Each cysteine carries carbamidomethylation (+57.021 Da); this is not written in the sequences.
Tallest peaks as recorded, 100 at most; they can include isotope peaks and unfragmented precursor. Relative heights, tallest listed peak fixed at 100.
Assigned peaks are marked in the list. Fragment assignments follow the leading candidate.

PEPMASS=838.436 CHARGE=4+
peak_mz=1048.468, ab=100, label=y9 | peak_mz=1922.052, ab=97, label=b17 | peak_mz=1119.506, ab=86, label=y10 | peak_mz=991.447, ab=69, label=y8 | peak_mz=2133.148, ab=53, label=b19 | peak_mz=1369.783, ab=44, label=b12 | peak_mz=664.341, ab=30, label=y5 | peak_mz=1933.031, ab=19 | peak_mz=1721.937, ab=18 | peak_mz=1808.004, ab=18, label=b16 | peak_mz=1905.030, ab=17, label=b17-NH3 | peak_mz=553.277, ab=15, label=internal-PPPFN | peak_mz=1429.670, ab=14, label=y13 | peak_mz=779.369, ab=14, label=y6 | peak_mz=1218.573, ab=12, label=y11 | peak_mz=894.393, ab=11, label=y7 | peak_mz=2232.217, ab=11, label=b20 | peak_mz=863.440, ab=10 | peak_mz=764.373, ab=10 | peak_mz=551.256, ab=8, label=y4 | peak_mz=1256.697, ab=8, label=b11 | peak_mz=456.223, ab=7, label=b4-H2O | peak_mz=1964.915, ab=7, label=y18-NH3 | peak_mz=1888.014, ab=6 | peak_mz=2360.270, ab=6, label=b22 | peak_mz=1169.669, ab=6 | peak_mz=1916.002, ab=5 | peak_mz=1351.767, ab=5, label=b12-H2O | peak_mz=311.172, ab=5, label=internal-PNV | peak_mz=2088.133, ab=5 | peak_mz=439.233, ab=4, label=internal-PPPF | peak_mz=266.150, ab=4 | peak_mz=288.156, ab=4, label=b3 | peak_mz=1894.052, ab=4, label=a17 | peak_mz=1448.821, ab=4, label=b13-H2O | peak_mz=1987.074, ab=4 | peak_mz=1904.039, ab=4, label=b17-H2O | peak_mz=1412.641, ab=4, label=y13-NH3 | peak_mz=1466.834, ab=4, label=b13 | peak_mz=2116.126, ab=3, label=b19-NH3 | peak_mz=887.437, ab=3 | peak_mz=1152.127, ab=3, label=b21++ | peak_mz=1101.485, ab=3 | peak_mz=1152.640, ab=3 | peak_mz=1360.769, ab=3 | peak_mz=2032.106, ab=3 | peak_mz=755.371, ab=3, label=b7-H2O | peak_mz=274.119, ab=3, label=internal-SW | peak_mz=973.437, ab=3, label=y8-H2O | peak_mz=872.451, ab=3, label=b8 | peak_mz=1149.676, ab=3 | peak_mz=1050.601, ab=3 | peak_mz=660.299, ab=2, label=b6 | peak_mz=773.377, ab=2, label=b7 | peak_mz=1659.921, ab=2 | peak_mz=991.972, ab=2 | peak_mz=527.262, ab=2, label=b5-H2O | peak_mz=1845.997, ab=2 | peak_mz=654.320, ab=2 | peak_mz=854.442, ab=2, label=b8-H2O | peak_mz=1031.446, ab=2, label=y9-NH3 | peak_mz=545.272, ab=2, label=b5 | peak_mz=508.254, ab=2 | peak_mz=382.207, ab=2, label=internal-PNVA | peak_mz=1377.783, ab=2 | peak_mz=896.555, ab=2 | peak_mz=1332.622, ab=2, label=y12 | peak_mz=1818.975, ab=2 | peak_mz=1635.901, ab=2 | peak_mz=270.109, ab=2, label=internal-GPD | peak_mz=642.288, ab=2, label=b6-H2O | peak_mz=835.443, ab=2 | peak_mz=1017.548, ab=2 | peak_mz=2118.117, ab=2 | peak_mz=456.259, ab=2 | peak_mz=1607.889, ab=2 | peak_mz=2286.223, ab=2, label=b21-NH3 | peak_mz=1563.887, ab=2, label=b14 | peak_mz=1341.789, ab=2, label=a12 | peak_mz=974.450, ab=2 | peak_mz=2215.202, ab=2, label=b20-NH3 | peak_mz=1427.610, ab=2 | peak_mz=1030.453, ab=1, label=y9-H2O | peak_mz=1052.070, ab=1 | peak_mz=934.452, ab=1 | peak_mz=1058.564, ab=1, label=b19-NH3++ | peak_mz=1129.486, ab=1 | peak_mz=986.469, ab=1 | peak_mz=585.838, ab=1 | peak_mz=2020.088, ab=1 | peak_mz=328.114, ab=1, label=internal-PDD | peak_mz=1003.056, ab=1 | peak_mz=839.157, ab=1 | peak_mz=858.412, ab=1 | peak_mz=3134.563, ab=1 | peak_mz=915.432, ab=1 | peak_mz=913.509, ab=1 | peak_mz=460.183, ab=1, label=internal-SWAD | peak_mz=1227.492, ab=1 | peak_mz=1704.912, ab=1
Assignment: SLSWADLVQKKIPPPFNPNVAGPDDIRNFD (0.99)
Modifications: none; Elemental formula: C153H232N40O45; Theoretical neutral mass: 3349.7095 Da; Explained intensity: 82%; Bonds covered: 20 of 29; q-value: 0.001; Protein's organism: Homo sapiens; Order taken from the database: S1-S3, W4-A5, Q9-K11, P15-F16, R27-D30

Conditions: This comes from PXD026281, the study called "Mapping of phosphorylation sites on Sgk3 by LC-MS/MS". Species: Homo sapiens. The study maps phosphorylation sites on recombinant human Sgk3 kinase purified from two expression hosts, insect Sf9 cells and human HEK 293T cells, to check stimulation loop, turn motif and hydrophobic motif phosphorylation. Each purified protein was digested with GluC and analysed by LC-MS/MS. Conditions of this sample: strain: Sf9 insect cells (expression host); material: purified recombinant Sgk3 protein; extract: GluC digest. Cleavage enzyme: Glu-C. Instrument of acquisition: Q Exactive. These are deconvoluted peaks, so an ion of higher charge, the precursor included, can appear at its 1+ m/z.